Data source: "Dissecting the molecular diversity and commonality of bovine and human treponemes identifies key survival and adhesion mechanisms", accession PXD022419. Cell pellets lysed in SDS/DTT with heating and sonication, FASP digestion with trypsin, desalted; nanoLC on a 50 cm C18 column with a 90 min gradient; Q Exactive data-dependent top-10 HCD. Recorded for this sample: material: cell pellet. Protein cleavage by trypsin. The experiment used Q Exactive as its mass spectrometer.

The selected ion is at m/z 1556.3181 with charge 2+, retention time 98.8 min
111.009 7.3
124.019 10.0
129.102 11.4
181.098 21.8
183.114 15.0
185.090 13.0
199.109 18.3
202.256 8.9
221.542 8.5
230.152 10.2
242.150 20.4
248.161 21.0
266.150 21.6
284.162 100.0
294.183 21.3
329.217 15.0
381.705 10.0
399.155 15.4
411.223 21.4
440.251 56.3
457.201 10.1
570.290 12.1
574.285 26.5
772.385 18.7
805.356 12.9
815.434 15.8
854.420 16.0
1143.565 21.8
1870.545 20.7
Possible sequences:
1. VTTMPTIQLEDTALIDLINDVQLYYTK	tentative, 60%
Peak labels: 248.161 [y2+ +TK], 411.223 [y3+ +Y], 574.285 [y4+ +Y], 815.434 [y6+ +QL], 1143.565 [y9+ +NDV], 129.102 [y1-H2O+], 230.152 [y2-H2O+], 183.114 [b2-H2O+], 284.162 [b3-H2O+], 440.251 [PTIQ internal], 457.201 [NDVQ internal]